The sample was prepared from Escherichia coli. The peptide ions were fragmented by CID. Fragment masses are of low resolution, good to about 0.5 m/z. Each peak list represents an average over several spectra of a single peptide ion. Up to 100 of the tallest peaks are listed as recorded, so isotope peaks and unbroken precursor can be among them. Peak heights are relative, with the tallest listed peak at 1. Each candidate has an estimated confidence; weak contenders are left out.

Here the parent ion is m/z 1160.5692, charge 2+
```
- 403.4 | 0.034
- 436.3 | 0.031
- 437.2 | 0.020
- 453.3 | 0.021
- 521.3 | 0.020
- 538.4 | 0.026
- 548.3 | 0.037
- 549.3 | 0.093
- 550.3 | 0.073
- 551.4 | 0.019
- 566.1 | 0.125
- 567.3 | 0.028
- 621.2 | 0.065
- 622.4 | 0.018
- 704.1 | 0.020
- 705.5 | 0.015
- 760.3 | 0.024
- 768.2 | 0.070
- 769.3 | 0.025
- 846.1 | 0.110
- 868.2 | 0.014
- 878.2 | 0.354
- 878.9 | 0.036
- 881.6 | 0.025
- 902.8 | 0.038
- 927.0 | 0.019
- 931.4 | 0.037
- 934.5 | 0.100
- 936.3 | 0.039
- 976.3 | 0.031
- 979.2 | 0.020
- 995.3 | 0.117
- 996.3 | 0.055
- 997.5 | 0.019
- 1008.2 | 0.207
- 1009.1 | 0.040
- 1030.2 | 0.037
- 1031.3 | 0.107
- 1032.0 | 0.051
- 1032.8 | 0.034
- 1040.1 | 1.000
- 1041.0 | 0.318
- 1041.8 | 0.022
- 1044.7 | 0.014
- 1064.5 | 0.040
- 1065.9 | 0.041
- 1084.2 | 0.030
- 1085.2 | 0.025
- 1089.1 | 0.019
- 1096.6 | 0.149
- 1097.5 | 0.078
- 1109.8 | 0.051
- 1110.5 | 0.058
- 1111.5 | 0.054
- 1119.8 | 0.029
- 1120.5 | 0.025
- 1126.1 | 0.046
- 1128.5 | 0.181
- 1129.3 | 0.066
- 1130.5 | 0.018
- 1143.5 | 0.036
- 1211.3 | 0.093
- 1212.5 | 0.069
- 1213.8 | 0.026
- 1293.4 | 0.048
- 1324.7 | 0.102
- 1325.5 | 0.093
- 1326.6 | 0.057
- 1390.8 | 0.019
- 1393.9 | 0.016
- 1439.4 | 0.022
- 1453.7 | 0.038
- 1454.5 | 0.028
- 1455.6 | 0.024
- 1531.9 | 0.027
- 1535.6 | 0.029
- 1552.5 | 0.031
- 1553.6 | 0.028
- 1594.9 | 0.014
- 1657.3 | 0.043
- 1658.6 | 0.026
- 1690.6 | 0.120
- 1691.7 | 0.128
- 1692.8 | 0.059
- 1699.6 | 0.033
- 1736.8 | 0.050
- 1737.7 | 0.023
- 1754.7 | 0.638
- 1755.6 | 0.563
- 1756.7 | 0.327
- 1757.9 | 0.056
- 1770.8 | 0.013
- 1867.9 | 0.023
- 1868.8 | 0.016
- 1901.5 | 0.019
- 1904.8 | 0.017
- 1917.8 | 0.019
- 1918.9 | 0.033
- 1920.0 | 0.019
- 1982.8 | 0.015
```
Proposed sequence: GALPNIPGM(ox)ELTDNLM(ox)AFVER 0.99
Calculated mass: 2319.1239 Da
Cleavages seen: 14 of 20
Protein match: Mannitol-1-phosphate 5-dehydrogenase (mtlD, P09424)
Species: Escherichia coli
Residues whose order the peaks leave open: G1-A2, P4-N5, P7-M9, V19-R21
Peak assignments: 453.3: b5 | 548.3: b6-H2O | 549.3: b6-NH3 | 566.1: b6 | 621.2: y5 | 768.2: y6 | 769.3: y6 iso1 | 878.2: y15++ | 934.5: y16++ | 995.3: y8 | 1031.3: y18-H2O++ or y18-NH3++ | 1040.1: y18++ | 1096.6: y19++ | 1110.5: y9 | 1211.3: y10 | 1212.5: y10 iso1 | 1324.7: y11 | 1439.4: b14 | 1453.7: y12 | 1454.5: y12 iso1 | 1535.6: b15-NH3 | 1552.5: b15 | 1553.6: b15 iso1 | 1699.6: b16 | 1736.8: y15-H2O | 1754.7: y15 | 1755.6: y15 iso1 | 1770.8: b17 | 1867.9: y16 | 1868.8: y16 iso1 | 1917.8: b18